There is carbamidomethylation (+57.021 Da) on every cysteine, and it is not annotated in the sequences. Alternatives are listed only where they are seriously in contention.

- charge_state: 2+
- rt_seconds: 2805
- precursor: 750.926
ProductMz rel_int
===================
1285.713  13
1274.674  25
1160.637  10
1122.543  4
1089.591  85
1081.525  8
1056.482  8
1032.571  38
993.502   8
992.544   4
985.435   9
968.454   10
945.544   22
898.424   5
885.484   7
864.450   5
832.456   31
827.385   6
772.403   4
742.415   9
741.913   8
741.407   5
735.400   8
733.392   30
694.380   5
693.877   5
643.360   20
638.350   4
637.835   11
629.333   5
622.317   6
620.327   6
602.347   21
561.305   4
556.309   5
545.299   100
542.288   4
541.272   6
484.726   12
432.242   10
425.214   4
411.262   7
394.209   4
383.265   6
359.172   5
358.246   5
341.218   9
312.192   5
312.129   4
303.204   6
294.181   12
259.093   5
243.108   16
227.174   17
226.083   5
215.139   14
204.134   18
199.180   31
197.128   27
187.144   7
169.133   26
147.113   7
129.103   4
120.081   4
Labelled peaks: 147.113 (y1) | 204.134 (y2) | 303.204 (y3) | 432.242 (y4) | 602.347 (y6) | 733.392 (y7) | 832.456 (y8) | 945.544 (y9) | 1032.571 (y10) | 1160.637 (y11) | 1274.674 (y12) | 637.835 (y12^2) | 694.380 (y13^2) | 227.174 (b2) | 341.218 (b3) | 556.309 (b5) | 129.103 (y1-H2O) | 629.333 (y12-NH3^2) | 199.180 (a2) | 741.913 (parent-H2O^2) | 742.415 (parent-NH3^2)
Call: LINQSLVMGIEVGK (confidence 99%)
Explained intensity: 39%
Stretches of unproven order: G9-I10
Likely also present: LTPVPGSLQEAFIK, 2+, precursor 750.43. Ions: 215.139 (b2) | 312.192 (b3) | 411.262 (b4) | 735.400 (y6) | 992.544 (y9) | 1089.591 (y10) | 1285.713 (y12)

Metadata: Sample details: run type: standard. Frag. method: HCD. Sample: chemically synthesised peptides.